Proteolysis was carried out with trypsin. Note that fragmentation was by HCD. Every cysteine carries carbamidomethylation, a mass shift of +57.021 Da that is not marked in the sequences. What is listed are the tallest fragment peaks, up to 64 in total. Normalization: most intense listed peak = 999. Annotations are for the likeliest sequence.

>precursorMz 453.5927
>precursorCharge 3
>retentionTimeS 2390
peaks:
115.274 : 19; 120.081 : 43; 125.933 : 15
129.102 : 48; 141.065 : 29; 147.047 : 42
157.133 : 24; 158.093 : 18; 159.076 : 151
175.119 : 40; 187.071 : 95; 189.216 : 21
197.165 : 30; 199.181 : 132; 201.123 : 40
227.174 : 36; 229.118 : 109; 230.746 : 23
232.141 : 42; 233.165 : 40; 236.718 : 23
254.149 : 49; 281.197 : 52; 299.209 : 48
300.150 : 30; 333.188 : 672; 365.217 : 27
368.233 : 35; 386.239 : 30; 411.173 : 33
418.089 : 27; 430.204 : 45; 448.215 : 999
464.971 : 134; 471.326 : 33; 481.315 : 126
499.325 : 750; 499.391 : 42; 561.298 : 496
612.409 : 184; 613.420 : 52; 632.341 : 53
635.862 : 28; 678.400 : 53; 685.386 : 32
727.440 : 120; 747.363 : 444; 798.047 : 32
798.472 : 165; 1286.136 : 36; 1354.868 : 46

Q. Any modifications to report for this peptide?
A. Yes, this peptide has deamidation on N7.

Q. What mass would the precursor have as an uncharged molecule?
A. The m/z less the proton mass (1.00728), all multiplied by 3, is 1357.756 Da.

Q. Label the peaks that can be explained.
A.
m/z 141.065: TG-H2O internal
m/z 158.093: y1-NH3+
m/z 159.076: TG internal
m/z 175.119: y1+
m/z 187.071: N(+0.98)A internal
m/z 199.181: LI-CO internal
m/z 201.123: SL internal
m/z 227.174: LI internal
m/z 229.118: IN(+0.98) internal
m/z 232.141: y2+
m/z 281.197: b3-H2O+
m/z 299.209: b3+
m/z 333.188: y3+
m/z 368.233: b4-H2O+
m/z 386.239: b4+
m/z 430.204: y4-H2O+
m/z 448.215: y4+
m/z 471.326: a5+
m/z 481.315: b5-H2O+
m/z 499.325: b5+
m/z 561.298: y5+
m/z 612.409: b6+
m/z 632.341: y6+
m/z 727.440: b7+
m/z 747.363: y7+
m/z 798.472: b8+

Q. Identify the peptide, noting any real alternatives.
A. KAVSLIN(+0.98)AIDTGR
Match probability: 99%
Other contenders: none in contention

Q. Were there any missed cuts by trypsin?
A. 1; cleavage was missed after K1.

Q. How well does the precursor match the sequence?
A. The computed m/z is 453.5928; the error is therefore -0.2 ppm.